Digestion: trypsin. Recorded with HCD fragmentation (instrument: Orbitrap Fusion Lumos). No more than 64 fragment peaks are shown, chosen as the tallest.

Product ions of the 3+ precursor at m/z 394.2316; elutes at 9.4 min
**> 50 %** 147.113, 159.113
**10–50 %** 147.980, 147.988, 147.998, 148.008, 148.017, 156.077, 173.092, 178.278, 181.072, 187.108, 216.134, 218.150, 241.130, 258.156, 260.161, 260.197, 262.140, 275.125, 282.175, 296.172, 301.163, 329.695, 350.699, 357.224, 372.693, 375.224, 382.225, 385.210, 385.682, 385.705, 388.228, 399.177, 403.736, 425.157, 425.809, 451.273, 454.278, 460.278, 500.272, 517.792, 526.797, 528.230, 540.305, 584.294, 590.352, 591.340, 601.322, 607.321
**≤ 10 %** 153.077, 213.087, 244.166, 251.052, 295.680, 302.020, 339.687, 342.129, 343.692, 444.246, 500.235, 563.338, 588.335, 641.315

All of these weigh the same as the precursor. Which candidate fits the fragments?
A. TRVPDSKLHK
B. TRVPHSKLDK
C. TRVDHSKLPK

Which one? B, TRVPHSKLDK. Count of matched b and y ions: 5 for A, 14 for B and 5 for C.

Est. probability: 99%
Fragment annotation: 147.113: y1 | 241.130: b2-NH3 | 258.156: b2 | 262.140: y2 | 295.680: y5(2+) | 296.172: b5(2+) | 339.687: b6(2+) | 357.224: b3 | 375.224: y3 | 388.228: precursor-H2O(3+) | 403.736: b7(2+) | 444.246: internal-SKLD | 451.273: b8-H2O(2+) | 454.278: b4 | 460.278: b8(2+) | 517.792: b9(2+) | 563.338: a5 | 590.352: y5 | 591.340: b5